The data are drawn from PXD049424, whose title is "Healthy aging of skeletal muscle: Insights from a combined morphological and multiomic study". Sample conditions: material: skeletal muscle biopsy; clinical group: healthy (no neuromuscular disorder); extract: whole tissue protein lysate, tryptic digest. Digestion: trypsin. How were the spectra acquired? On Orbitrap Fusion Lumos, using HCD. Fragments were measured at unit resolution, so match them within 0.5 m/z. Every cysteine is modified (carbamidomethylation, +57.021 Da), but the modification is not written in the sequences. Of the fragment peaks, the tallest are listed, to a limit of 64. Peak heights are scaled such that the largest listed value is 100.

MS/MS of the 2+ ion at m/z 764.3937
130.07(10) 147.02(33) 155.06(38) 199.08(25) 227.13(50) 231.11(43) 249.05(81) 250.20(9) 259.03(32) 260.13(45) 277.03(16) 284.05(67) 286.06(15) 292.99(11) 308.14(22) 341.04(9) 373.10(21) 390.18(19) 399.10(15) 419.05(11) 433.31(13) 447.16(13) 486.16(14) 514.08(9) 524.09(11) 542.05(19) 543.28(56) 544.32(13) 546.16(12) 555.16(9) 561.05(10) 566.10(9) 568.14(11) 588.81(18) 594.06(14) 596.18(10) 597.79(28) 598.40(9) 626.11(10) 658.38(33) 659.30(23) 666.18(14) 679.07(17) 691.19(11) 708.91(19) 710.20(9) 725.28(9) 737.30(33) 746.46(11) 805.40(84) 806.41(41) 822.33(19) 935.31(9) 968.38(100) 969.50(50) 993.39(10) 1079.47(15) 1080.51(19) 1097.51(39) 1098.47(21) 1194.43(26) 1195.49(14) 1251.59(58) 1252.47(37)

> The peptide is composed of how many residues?
13 residues long.

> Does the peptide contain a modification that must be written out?
None to report.

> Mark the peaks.
mz,ion
147.02,y1 +K
260.13,y2 +I
373.10,y3 +I
486.16,y4 +L
543.28,y5 +G
658.38,y6 +D
805.40,y7 +F
968.38,y8 +Y
1097.51,y9 +E
1194.43,y10 +P
597.79,y10^2
1251.59,y11 +G
277.03,b2 +EF
1079.47,y9-H2O
1080.51,y9-NH3
259.03,b2-H2O
542.05,b5-H2O
249.05,a2
544.32,y5+i
806.41,y7+i
969.50,y8+i
1098.47,y9+i
1195.49,y10+i
1252.47,y11+i

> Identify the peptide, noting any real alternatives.
  EFGPEYFDGLIIK (0.99)

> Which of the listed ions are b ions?
b2.

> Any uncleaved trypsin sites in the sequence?
It has none.

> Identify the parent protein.
Titin (TTN, Q8WZ42), residues 28886 to 28898.